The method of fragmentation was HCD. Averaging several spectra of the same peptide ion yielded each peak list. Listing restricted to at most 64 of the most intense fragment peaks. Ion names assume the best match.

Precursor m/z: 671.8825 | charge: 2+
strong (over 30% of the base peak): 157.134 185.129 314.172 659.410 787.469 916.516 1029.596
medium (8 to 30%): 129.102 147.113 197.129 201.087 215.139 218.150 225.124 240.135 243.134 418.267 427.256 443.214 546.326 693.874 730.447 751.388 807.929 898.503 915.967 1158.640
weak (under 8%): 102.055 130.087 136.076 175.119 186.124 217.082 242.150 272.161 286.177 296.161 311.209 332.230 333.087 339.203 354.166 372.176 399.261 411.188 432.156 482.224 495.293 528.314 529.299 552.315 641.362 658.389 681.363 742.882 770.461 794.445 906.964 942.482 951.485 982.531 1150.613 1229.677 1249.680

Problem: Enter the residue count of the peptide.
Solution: 12 residues.

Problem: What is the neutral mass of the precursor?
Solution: A neutral mass of 1341.750 Da follows from (m/z − 1.00728) × 2.

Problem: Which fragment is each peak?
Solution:
y7	787.469
b2	185.129
b3	314.172
y8	916.516
a2	157.134
y9	1029.596
internal-EL	243.134
internal-EL-CO	215.139
y10	1158.640
y1-H2O	129.102
internal-AE	201.087
b4	427.256
y1	147.113
internal-AELE	443.214
y8-H2O	898.503
y2	218.150
internal-EL-H2O	225.124
immonium E	102.055
a4	399.261
y11	1229.677
a3	286.177
y1-NH3	130.087
internal-ELE	372.176
internal-ELE-H2O	354.166
internal-LQ	242.150
b3-H2O	296.161

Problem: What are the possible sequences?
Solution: LAELEEALQKAK
Confidence: probable, 90%